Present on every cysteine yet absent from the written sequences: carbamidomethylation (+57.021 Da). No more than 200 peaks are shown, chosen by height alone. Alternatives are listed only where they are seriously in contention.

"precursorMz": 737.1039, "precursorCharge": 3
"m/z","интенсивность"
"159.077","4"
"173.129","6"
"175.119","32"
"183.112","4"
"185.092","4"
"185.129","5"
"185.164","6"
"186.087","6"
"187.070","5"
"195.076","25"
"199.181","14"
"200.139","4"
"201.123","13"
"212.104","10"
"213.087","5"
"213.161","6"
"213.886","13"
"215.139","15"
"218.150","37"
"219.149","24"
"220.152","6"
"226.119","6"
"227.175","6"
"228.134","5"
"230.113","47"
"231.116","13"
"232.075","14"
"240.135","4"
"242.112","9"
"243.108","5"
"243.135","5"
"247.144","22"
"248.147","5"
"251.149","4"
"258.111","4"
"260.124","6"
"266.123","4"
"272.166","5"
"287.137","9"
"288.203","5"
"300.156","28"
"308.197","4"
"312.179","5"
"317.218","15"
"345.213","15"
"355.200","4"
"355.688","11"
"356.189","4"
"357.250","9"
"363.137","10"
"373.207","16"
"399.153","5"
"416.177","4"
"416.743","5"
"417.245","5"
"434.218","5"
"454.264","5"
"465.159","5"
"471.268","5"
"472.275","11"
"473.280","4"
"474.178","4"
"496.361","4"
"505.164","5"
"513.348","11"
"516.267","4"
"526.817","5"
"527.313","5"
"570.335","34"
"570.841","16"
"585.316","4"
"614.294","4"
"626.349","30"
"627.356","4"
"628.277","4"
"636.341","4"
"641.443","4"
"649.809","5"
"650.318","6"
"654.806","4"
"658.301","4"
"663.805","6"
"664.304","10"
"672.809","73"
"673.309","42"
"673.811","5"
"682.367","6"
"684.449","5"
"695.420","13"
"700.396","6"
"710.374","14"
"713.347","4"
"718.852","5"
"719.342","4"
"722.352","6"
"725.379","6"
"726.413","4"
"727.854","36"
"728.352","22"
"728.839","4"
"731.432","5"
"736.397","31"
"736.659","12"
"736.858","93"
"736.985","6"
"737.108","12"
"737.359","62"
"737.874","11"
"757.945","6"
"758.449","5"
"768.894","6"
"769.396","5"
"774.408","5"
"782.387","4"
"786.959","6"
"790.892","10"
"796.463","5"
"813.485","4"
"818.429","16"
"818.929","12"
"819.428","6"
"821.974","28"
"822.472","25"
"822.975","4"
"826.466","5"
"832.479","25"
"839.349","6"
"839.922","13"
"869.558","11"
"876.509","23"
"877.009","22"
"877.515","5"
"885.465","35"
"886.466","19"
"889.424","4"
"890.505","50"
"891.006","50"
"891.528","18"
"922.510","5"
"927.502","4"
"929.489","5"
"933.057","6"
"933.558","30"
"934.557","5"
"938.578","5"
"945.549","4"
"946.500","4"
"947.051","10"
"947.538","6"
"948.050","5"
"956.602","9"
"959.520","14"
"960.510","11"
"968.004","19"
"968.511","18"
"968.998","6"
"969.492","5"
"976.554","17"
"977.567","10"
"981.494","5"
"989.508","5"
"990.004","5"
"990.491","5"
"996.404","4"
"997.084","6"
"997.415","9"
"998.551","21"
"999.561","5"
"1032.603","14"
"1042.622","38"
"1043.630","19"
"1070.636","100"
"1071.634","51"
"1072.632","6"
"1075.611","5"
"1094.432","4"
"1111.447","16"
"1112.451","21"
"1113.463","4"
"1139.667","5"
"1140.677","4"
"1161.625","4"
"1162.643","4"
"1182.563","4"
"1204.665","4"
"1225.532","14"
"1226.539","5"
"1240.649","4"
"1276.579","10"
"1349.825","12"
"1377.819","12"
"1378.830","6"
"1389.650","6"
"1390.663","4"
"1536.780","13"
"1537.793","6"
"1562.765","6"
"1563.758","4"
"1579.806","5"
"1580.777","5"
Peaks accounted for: {"218.150": "y2 +AK", "317.218": "y3 +V", "695.420": "y7", "832.479": "y8 +H", "416.743": "y8++", "1042.622": "y10 +PI", "1139.667": "y11 +P", "570.335": "y11++", "227.175": "b2 +IL", "496.361": "b4 +IR", "869.558": "b7 +PIY", "956.602": "b8 +S", "1070.636": "b9 +N", "1377.819": "b12 +PPI", "757.945": "b13++ +H", "821.974": "b15++ +GA", "890.505": "b16++ +H", "947.051": "b17++ +I", "200.139": "y2-H2O", "201.123": "y2-NH3", "288.203": "b5-H2O++", "938.578": "b8-H2O", "526.817": "b9-H2O++", "199.181": "a2", "1349.825": "a12", "731.432": "precursor-NH3+++", "737.108": "precursor+++", "266.123": "int(HGA)", "308.197": "int(PPI)", "417.245": "y8++ 13C", "570.841": "y11++ 13C", "758.449": "b13++ 13C", "822.472": "b15++ 13C", "822.975": "b15++ 13C2", "891.006": "b16++ 13C", "1043.630": "y10 13C", "1071.634": "b9 13C", "1072.632": "b9 13C2", "1140.677": "y11 13C", "1378.830": "b12 13C"}
Peptide: ILIRPIYSNPPIHGAHIVAK - confident, 99%
Modifications: none
Molecular formula: C104H169N29O24
Calculated monoisotopic mass: 2208.2895 Da
Error: +0.2 ppm
Share of listed intensity explained: 29%
Backbone bonds with an ion: 12 of 19
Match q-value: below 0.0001
Protein: Aspartate aminotransferase (DPMN_173417, A0A9D4E5F0)
Location: 310-329
Species: Dreissena polymorpha
Measured neutral mass: 2208.290 Da

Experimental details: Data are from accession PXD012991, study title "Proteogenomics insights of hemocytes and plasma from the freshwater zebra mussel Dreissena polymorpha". Species sampled: Dreissena polymorpha. The digest was prepared with trypsin. Note that the instrument was Q Exactive.